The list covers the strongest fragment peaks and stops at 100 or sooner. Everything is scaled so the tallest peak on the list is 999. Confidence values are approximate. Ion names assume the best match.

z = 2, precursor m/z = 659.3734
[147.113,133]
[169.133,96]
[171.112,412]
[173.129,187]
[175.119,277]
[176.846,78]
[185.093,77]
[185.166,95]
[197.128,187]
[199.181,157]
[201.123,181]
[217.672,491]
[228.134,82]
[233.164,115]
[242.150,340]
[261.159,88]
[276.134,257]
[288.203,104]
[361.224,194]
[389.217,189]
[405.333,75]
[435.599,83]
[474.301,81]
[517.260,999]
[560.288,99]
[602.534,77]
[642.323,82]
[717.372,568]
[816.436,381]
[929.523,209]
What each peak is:
- 147.113: y1
- 517.260: y5
- 717.372: y7
- 816.436: y8
- 929.523: y9
- 171.112: b2
- 242.150: b3
- 389.217: b4
- 361.224: a4
- 173.129: internal SL-CO
- 185.093: internal PS
- 201.123: internal SL
- 233.164: internal FL-CO
- 261.159: internal FL
- 276.134: internal GAF
Candidates:
1. IGAFLVSLPSGEK	0.99
Modified residues: none
Elemental formula: C61H100N14O18
Precursor error: -1.3 ppm
Bonds covered: 7 of 12
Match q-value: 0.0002
Protein: Translation initiation factor IF-2, mitochondrial (MTIF2, P46199)
Taxon: Homo sapiens
Precursor neutral mass: 1316.732 Da

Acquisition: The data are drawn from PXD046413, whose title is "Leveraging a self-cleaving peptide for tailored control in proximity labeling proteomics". Species sampled: Homo sapiens. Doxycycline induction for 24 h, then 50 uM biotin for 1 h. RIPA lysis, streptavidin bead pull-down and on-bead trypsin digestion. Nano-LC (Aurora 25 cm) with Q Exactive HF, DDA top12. Conditions of this sample: material: cells; extract: streptavidin pull-down of biotinylated proteins. The peptides result from digestion with trypsin. The experiment used Q Exactive HF as its mass spectrometer. Charge deconvolution was applied to those fragments whose charge was readable.